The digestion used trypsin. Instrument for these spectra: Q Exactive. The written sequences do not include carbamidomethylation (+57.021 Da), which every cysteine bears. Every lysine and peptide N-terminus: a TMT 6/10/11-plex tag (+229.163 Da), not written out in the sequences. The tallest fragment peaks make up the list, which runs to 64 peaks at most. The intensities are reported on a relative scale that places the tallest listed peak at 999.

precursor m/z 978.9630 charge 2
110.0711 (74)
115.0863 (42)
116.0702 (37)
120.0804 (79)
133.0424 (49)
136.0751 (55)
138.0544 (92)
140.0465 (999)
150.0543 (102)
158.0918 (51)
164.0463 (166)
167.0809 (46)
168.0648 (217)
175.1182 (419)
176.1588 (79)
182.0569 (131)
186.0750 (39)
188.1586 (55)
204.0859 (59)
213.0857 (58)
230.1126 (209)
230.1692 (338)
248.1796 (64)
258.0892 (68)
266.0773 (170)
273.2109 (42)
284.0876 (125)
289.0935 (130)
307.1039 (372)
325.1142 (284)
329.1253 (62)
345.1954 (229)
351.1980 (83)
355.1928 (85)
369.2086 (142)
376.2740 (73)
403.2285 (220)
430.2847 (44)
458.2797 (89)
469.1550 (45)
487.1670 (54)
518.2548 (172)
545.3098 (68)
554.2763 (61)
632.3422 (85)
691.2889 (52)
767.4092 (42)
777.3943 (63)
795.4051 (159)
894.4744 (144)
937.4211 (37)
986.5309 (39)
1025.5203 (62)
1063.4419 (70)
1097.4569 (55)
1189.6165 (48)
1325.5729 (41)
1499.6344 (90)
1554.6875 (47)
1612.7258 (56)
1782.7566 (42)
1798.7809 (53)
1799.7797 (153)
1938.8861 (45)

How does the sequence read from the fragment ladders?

Precursor (2+) at m/z 978.9630: neutral mass 1955.911 Da.

y ions: C-terminus first, starting mass water plus a proton (19.018):
y1 175.1182: +156.1004 = R
y3 403.2285: +228.1103 = a gap that could be D + L/I, or E + V, or M + P
y4 518.2548: +115.0263 = D
y(n) 1063.4419: +545.1871 = a gap, not read here
y(n) 1325.5729: +262.1310 = a gap that could be V + Y
y(n) 1499.6344: +174.0615 = a mass that would fit S + S
y(n) 1612.7258: +113.0914 = L/I
The gap from the last y ion to the whole peptide (MH+) is 344.19, which corresponds to D with the terminal +229.16

b ions in order from the N-terminus, measured from a proton (1.007):
b1 345.1954: +344.1881 = D with the terminal +229.16
b2 458.2797: +113.0843 = L/I
b3 545.3098: +87.0301 = S
b4 632.3422: +87.0324 = S
b5 795.4051: +163.0629 = Y
b6 894.4744: +99.0693 = V
b7 1025.5203: +131.0459 = M
b(n) 1554.6875: +529.1672 = a gap, not read here
Gap from the last b ion to MH+ - H2O: 384.22 = a gap, not read here

Joining the ladders at b 1025.5203 and y 518.2548: 414.15 = a gap, not read here

Sequence with mass gaps: DLSSYVM[414.15]D[228.1103]R. Read L as L or I.

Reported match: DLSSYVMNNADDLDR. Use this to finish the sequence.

NNAD weighs 414.150, for the gap of 414.15.
LD weighs 228.111, for the gap of 228.1103.
Its calculated mass is 1955.910 Da, and the precursor gives 1955.911.

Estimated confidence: very high, 99%
Labelled peaks: 136.0751 (imm(Y)); 158.0918 (y1-NH3); 175.1182 (y1); 230.1692 (tag ion); 345.1954 (b1); 403.2285 (y3); 430.2847 (a2); 458.2797 (b2); 518.2548 (y4); 545.3098 (b3); 632.3422 (b4); 767.4092 (a5); 777.3943 (b5-H2O); 795.4051 (b5); 894.4744 (b6); 1025.5203 (b7); 1063.4419 (y9); 1325.5729 (y11); 1499.6344 (y13); 1554.6875 (b12); 1612.7258 (y14)